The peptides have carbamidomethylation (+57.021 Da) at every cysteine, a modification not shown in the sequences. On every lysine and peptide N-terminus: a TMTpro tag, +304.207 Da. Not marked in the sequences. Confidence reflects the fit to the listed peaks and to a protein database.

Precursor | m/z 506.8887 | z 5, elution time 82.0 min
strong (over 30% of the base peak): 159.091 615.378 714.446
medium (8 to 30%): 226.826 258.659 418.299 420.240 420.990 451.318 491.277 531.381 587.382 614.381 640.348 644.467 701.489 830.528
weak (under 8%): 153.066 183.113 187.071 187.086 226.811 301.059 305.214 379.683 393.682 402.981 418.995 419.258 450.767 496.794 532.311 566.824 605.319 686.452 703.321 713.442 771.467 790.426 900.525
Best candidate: RFDGVLASELADPQLYK, probability 90%
Modifications: only the fixed ones; Molecular formula: C103[13C]14H186N24[15N]4O33; Measured neutral mass: 2529.407 Da
Marked peaks: 305.214 whole tag | 451.318 y1 | 496.794 b6^2+ | 532.311 b7^2+ | 566.824 b8-18^2+ | 614.381 y2 | 640.348 b9^2+

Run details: The digest was prepared with trypsin. Data were collected on Orbitrap Fusion Lumos.